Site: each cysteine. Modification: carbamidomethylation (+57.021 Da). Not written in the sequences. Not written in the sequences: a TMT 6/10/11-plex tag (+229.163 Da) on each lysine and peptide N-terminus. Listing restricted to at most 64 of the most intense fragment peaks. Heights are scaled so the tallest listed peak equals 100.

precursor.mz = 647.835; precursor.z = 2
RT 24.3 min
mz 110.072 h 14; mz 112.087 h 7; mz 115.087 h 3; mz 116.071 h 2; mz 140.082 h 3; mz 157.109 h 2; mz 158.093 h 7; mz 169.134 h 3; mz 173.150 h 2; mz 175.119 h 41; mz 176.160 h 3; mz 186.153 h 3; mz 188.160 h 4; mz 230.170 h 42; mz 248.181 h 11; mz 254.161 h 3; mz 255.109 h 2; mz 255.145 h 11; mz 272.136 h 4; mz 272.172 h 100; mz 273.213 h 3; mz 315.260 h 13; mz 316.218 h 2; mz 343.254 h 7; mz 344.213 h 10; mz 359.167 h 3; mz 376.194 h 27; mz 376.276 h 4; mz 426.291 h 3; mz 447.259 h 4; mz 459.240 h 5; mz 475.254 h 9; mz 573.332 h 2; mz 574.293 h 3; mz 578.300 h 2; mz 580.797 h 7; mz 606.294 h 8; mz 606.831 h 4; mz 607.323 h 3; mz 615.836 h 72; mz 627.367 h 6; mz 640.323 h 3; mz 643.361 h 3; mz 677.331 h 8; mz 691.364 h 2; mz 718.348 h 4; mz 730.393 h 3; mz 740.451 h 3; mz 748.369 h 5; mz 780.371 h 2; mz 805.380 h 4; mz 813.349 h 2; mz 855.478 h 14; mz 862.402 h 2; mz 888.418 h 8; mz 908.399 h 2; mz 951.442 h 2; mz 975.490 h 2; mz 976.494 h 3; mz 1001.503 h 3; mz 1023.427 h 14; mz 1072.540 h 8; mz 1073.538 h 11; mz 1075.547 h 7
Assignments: Imm-R-NH3 112.087, y1-H2O 157.109, y1-NH3 158.093, y1 175.119, whole tag 230.170, y2-NH3 272.136, a1 315.260, b1 343.254, y3-NH3 359.167, y3 376.194, b2-CH4SO 426.291, parent-CH4SO++ 615.836, b4-CH4SO 627.367, b4 691.364, y6 718.348, b5-CH4SO 740.451, y7 805.380, b6-CH4SO 855.478, y8-CH4SO 888.418
Call: LM[+15.9949]SNLDSNR
P(correct): 0.99
Theoretical neutral mass: 1293.6550 Da; Share of listed intensity explained: 46%
Apparently also in the isolation window: NMMAACDPR [z=2] - y2 272.172, b2 475.254, b3 606.294, b4 677.331, b5 748.369, b6 908.399, b7 1023.427

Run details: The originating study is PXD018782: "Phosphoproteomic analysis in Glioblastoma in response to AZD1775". This sample is of Homo sapiens origin. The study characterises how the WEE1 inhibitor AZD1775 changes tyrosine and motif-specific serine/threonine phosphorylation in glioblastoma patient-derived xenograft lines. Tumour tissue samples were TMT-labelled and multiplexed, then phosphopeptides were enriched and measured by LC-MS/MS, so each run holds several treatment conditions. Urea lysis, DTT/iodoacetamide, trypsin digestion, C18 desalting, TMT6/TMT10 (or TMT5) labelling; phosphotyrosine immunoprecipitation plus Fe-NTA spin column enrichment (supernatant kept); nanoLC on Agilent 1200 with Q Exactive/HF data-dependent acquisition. Proteolysis: trypsin. The method of fragmentation was HCD.